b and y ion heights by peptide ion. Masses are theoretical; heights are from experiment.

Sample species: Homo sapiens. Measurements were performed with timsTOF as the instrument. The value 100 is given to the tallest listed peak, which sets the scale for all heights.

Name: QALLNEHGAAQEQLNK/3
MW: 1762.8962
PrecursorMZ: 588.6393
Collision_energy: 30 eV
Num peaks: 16
313.19 36 b3
374.24 90 y3
502.30 42 y4
503.26 47 b10++
612.80 67 y11++
631.34 31 y5
669.82 23 y12++
726.37 100 y13++
759.40 38 y6
782.91 56 y14++
806.42 33 b7
818.43 39 y15++
830.44 41 y7
901.47 32 y8
958.50 18 y9
1338.64 35 y12

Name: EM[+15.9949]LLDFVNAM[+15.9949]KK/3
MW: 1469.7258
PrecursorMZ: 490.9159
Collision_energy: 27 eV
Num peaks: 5
422.24 61 y3
503.25 100 b4
541.29 82 y9++
597.83 66 y10++
671.35 96 y11++

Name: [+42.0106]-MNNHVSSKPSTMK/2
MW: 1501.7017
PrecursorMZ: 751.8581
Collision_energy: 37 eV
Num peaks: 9
539.20 60 b4
563.29 55 y5
638.27 22 b5
691.38 73 y6
725.30 61 b6
865.44 100 y8
940.43 28 b8
964.51 32 y9
1215.61 27 y11

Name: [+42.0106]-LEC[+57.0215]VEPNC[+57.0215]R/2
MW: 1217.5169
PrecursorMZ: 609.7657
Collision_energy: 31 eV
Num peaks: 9
285.14 95 b2
335.15 85 y2
445.18 31 b3
544.24 53 b4
546.25 100 y4
675.29 44 y5
774.36 47 y6
934.39 52 y7
1063.43 73 y8